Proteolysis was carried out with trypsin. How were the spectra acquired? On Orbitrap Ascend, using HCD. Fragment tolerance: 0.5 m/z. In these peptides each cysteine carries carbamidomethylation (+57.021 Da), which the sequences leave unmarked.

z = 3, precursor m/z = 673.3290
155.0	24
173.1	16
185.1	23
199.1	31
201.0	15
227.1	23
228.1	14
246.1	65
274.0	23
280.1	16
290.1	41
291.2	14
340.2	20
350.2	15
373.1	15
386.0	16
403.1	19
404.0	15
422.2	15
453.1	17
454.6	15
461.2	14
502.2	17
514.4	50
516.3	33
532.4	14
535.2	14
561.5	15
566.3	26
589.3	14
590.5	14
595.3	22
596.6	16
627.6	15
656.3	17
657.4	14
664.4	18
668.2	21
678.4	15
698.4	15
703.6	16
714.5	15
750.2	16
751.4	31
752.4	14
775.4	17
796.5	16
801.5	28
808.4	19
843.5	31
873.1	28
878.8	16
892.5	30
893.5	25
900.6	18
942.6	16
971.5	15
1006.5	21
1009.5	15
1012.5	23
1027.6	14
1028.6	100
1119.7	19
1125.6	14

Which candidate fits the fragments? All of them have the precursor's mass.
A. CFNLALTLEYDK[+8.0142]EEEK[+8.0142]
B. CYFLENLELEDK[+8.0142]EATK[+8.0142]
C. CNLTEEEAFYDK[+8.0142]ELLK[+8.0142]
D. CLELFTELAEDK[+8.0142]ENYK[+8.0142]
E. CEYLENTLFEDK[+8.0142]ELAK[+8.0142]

Answer: D (CLELFTELAEDK[+8.0142]ENYK[+8.0142]). b and y ion matches: 5 for A, 3 for B, 1 for C, 14 for D and 5 for E.

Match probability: 99%
Interpreted peaks: 155.0 [y(1)] | 246.1 [a(2)] | 274.0 [b(2)] | 403.1 [b(3)] | 516.3 [b(4)] | 627.6 [y(10)++] | 678.4 [y(11)++] | 808.4 [y(13)++] | 873.1 [y(14)++] | 1006.5 [b(8)] | 1012.5 [y(8)] | 1125.6 [y(9)]